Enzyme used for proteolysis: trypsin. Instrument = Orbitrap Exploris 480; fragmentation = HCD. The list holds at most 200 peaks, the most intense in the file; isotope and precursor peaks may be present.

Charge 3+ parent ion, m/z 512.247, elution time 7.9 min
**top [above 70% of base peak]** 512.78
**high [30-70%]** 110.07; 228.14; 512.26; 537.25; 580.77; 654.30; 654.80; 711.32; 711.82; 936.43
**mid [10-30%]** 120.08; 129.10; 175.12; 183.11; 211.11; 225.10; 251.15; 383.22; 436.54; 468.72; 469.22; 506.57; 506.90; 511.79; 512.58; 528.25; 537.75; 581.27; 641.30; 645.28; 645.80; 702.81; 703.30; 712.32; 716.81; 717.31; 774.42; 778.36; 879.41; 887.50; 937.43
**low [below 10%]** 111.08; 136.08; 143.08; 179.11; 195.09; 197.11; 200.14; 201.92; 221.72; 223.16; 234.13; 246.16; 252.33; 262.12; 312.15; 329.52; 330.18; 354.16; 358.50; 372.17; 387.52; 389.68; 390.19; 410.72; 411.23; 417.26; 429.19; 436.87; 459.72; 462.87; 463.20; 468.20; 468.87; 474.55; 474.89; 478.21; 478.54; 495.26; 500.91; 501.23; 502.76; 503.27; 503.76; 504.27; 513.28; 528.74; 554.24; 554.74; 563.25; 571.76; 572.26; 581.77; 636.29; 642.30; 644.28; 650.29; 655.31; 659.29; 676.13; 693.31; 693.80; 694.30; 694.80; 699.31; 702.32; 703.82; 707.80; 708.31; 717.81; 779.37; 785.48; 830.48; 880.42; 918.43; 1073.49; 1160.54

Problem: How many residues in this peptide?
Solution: It contains 13 residues.

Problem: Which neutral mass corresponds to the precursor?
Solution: First m/z − 1.00728, then × 3: 1533.719 Da.

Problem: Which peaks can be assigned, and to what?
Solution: 175.12 -> y1 +R, 246.16 -> y2 +A, 383.22 -> y3 +H, 641.30 -> y5 +EE, 778.36 -> y6 +H, 389.68 -> y6(2+), 879.41 -> y7 +T, 936.43 -> y8 +G, 468.72 -> y8(2+), 1073.49 -> y9 +H, 537.25 -> y9(2+), 580.77 -> y10(2+) +S, 387.52 -> y10(3+), 654.30 -> y11(2+) +F, 436.54 -> y11(3+), 711.32 -> y12(2+) +N, 474.55 -> y12(3+), 228.14 -> b2 +LN, 645.28 -> b11(2+), 312.15 -> y5-H2O(2+), 918.43 -> y8-H2O, 528.25 -> y9-H2O(2+), 571.76 -> y10-H2O(2+), 702.32 -> y12-H2O(2+), 702.81 -> y12-NH3(2+), 211.11 -> b2-NH3, 636.29 -> b11-H2O(2+), 200.14 -> a2, 506.57 -> prec-NH3(3+), 195.09 -> internal HG, 197.11 -> internal SH-CO, 225.10 -> internal SH, 234.13 -> internal NF-CO, 262.12 -> internal NF, 354.16 -> internal FSH-H2O, 372.17 -> internal FSH, 429.19 -> internal FSHG, 110.07 -> immonium H, 120.08 -> immonium F, 111.08 -> immonium H M+1, 390.19 -> y6(2+) M+1, 436.87 -> y11(3+) M+1, 469.22 -> y8(2+) M+1, 474.89 -> y12(3+) M+1, 506.90 -> prec-NH3(3+) M+1, 537.75 -> y9(2+) M+1, 572.26 -> y10-H2O(2+) M+1, 581.27 -> y10(2+) M+1, 581.77 -> y10(2+) M+2, 642.30 -> y5 M+1, 654.80 -> y11(2+) M+1, 655.31 -> y11(2+) M+2, 703.30 -> y12-NH3(2+) M+1, 711.82 -> y12(2+) M+1, 712.32 -> y12(2+) M+2, 779.37 -> y6 M+1, 880.42 -> y7 M+1, 937.43 -> y8 M+1

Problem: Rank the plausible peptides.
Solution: LNFSHGTHEEHAR
P(correct): 99%
Could also be: none